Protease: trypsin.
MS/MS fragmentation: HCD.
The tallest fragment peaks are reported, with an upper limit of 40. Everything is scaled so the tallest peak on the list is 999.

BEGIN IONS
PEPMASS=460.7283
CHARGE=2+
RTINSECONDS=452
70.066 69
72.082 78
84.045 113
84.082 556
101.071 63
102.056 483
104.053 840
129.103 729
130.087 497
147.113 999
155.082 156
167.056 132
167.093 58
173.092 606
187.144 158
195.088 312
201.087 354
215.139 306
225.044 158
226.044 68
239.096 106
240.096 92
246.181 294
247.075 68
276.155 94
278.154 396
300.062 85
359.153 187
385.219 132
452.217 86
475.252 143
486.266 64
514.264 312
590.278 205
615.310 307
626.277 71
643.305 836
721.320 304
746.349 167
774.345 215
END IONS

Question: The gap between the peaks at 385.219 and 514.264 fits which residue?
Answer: With a residue mass of 129.043, glutamate (E) matches the gap of 129.045.

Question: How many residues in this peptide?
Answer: Peptide length = 7 residues.

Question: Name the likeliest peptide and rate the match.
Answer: RVEEEMK
How sure: very strong

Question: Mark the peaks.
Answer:
- 147.113: y1 +K
- 278.154: y2 +M
- 385.219: b3 +RVE
- 514.264: b4 +E
- 643.305: b5 +E
- 774.345: b6 +M
- 129.103: y1-H2O
- 130.087: y1-NH3
- 626.277: b5-NH3
- 486.266: a4
- 615.310: a5
- 746.349: a6
- 452.217: prec-NH3(2+)
- 72.082: imm(V)
- 84.045: imm(E-H2O)
- 84.082: imm(K-NH3)
- 102.056: imm(E)
- 104.053: imm(M)

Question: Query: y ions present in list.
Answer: y1 and y2.

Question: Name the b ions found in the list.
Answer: b3, b4, b5 and b6.

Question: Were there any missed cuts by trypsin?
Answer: missed=1; after R1.